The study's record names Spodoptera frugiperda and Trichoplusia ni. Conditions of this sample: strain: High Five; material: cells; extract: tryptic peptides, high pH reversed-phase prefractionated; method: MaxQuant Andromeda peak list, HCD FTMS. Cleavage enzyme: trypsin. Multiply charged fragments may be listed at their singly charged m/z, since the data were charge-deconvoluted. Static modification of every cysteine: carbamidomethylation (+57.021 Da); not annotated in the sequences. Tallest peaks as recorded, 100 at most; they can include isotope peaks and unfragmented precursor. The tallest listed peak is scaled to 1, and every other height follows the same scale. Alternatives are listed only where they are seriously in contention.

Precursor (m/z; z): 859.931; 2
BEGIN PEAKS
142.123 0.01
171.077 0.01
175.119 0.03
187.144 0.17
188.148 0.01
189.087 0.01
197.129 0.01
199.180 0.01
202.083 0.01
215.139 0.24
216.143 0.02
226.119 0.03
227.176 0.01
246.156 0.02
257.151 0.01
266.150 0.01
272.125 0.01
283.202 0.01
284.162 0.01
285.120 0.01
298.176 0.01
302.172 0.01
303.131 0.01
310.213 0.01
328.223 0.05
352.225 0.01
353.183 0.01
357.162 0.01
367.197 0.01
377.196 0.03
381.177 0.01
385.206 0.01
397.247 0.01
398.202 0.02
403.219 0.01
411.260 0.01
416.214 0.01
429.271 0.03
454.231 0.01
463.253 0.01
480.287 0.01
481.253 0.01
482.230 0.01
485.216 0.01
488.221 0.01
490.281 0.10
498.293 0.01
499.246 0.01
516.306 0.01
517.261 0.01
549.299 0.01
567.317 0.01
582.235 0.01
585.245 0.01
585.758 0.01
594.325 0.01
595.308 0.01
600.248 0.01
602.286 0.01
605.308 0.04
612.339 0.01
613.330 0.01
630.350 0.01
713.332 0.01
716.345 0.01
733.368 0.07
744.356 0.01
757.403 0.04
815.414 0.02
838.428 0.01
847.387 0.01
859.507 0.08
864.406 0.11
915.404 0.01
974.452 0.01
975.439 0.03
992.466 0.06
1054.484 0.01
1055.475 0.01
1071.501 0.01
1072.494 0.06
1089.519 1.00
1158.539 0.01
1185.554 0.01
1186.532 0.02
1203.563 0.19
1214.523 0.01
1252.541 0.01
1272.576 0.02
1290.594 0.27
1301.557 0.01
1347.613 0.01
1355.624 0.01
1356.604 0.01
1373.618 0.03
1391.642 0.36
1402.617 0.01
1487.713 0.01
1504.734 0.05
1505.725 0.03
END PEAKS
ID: TLITSNPQMQDLMAR
Reliability: 0.99
Next best: none
Mods: none
Backbone bonds with an ion: 13 of 14
Precursor neutral mass: 1717.847 Da
What each peak is:
1089.52,y9
1391.64,y12
1290.59,y11
215.14,b2
1203.56,y10
187.14,a2
864.41,y7
490.28,y4
733.37,y6
992.47,y8
1072.49,y9-NH3
1504.73,y13
328.22,b3
605.31,y5
1505.73,y13 13C
175.12,y1
429.27,b4
377.20,y3
226.12,internal-PQ
975.44,y8-NH3
1186.53,y10-NH3
246.16,y2
1272.58,y11-H2O
216.14,b2 13C
600.25,internal-PQMQD
498.29,b5-H2O
285.12,internal-TSN-H2O
411.26,b4-H2O
284.16,internal-ITS-H2O
416.21,internal-ITSN
612.34,b6-H2O
171.08,internal-TS-H2O
485.22,internal-PQMQ
197.13,b2-H2O
310.21,b3-H2O
188.15,a2 13C
303.13,internal-TSN
1071.50,y9-H2O
847.39,y7-NH3
357.16,internal-PQM
199.18,internal-LI-CO
602.29,y10++
716.35,y6-NH3
713.33,internal-PQMQDL
227.18,internal-LI
302.17,internal-ITS
630.35,b6
974.45,y8-H2O
189.09,internal-TS
1185.55,y10-H2O
202.08,internal-SN
516.31,b5
838.43,b8-NH3
488.22,y8-NH3++
744.36,y13-NH3++